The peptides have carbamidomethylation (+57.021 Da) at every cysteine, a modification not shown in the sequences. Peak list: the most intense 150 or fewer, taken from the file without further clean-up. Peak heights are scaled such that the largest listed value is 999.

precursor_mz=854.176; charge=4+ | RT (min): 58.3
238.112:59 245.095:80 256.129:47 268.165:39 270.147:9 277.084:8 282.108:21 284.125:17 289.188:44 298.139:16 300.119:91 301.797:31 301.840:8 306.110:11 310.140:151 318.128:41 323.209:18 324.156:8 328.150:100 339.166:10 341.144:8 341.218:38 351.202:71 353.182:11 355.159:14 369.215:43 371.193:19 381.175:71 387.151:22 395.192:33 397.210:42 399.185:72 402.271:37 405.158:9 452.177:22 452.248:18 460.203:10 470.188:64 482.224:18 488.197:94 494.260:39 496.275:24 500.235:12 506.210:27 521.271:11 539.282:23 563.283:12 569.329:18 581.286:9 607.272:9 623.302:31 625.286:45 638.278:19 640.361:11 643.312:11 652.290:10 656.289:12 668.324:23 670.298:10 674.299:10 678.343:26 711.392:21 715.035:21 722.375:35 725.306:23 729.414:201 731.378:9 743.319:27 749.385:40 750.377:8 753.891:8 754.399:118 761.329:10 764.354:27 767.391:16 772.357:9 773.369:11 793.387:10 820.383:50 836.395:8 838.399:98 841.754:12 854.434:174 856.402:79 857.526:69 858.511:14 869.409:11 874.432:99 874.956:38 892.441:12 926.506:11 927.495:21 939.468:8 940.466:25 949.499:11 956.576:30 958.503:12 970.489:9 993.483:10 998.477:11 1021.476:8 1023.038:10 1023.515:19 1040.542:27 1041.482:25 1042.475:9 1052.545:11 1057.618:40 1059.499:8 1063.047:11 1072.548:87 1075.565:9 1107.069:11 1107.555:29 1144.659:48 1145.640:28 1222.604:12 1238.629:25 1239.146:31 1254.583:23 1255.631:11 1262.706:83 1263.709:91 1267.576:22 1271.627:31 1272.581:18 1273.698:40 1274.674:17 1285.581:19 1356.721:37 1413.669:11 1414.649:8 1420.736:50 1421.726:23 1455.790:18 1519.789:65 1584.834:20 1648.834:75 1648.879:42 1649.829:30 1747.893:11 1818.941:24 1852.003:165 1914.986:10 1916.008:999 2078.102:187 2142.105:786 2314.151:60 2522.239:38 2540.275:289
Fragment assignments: 289.188 -> y3+, 402.271 -> y4+, 729.414 -> y7+, 956.576 -> y9+, 1057.618 -> y10+, 1144.659 -> y11+, 1273.698 -> y12+, 1420.736 -> y13+, 1519.789 -> y14+, 1648.834 -> y15+, 1747.893 -> y16+, 1818.941 -> y17+, 1916.008 -> y18+, 958.503 -> y18++, 1023.038 -> y19++, 2142.105 -> y20+, 1107.069 -> y21++, 2314.151 -> y22+, 2540.275 -> y24+, 318.128 -> b3+, 405.158 -> b4+, 506.210 -> b5+, 674.299 -> b7+, 761.329 -> b8+, 874.432 -> b9+, 1272.581 -> b13+, 711.392 -> y7-H2O+, 1852.003 -> y18-CH4SO+, 926.506 -> y18-CH4SO++, 949.499 -> y18-H2O++, 2078.102 -> y20-CH4SO+, 1063.047 -> y20-NH3++, 2522.239 -> y24-H2O+, 300.119 -> b3-H2O+, 387.151 -> b4-H2O+, 488.197 -> b5-H2O+, 656.289 -> b7-H2O+, 743.319 -> b8-H2O+, 856.402 -> b9-H2O+, 1254.583 -> b13-H2O+, 256.129 -> PAS internal, 268.165 -> PAV internal, 270.147 -> TPA internal, 277.084 -> M[+15.9949]E internal, 298.139 -> APE internal, 310.140 -> PET-H2O internal, 324.156 -> PEP internal, 328.150 -> PET internal, 369.215 -> PASI internal, 395.192 -> APEP internal, 397.210 -> EPAV internal, 399.185 -> PETA internal, 494.260 -> PEPAV internal, 496.275 -> PAVEV internal, 623.302 -> PEPAVE internal, 625.286 -> PETAPE internal, 643.312 -> PAVEVM[+15.9949] internal, 1649.829 -> y15+ 13C
Rank 1: STESTPASIPETAPEPAVEVM[+15.9949]ESTVKPTEIAAK
P(correct): 99%
Other contenders: none close
Elemental formula: C146H241N35O56S | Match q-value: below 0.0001 | Source protein: Uncharacterized protein (SMACR_03978, A0A8S9A0S3) | Precursor neutral mass: 3412.675 Da

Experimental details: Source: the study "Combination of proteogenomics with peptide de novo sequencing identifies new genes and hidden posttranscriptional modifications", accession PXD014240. Derived from Sordaria macrospora. The sample: strain: R19027 (wild type); genotype: wild type; genome: PRJNA391581; material: mycelium; time: 7 days; medium: BMM liquid medium; method: trypsin digestion, pH 8. Proteins were cut into peptides with trypsin.